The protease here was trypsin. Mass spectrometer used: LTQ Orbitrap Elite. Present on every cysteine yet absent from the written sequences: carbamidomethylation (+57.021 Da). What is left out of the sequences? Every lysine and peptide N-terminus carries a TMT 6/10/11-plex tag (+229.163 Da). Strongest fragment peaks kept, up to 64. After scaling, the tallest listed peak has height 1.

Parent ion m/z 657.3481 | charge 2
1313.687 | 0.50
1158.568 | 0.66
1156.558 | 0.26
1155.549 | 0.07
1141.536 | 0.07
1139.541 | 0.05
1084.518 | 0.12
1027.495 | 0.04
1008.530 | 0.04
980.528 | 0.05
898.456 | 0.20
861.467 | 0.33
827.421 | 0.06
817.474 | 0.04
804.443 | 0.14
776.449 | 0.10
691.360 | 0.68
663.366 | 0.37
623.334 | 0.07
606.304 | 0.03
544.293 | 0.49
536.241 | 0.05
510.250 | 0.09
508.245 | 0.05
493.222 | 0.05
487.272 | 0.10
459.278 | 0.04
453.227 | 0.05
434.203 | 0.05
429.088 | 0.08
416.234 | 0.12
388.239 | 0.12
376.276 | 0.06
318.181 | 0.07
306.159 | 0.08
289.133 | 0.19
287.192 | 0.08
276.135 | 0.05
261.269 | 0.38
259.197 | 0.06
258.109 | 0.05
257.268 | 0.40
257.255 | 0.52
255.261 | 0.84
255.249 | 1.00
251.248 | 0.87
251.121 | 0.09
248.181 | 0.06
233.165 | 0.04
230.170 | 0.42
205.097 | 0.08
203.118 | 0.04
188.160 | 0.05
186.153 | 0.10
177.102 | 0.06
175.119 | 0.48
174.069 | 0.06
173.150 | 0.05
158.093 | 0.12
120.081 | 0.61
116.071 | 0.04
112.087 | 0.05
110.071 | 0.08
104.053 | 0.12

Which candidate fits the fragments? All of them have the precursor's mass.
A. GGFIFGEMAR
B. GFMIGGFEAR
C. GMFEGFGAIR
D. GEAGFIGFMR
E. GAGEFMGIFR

Answer: D
The b and y ion matches total 3 for A, 3 for B, 3 for C, 16 for D and 6 for E.

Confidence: confident
Ion assignments: 104.053 -> immonium M, 112.087 -> immonium R-NH3, 120.081 -> immonium F, 158.093 -> y1-NH3, 175.119 -> y1, 230.170 -> whole tag, 258.109 -> internal EAG, 259.197 -> a1, 276.135 -> internal AGF, 287.192 -> b1, 289.133 -> y2-NH3, 306.159 -> y2, 318.181 -> internal GFI, 388.239 -> a2, 416.234 -> b2, 453.227 -> y3, 459.278 -> a3, 487.272 -> b3, 493.222 -> y4-NH3, 510.250 -> y4, 544.293 -> b4, 606.304 -> y5-NH3, 623.334 -> y5, 663.366 -> a5, 691.360 -> b5, 776.449 -> a6, 804.443 -> b6, 827.421 -> y7, 861.467 -> b7, 898.456 -> y8, 1008.530 -> b8, 1027.495 -> y9, 1313.687 -> prec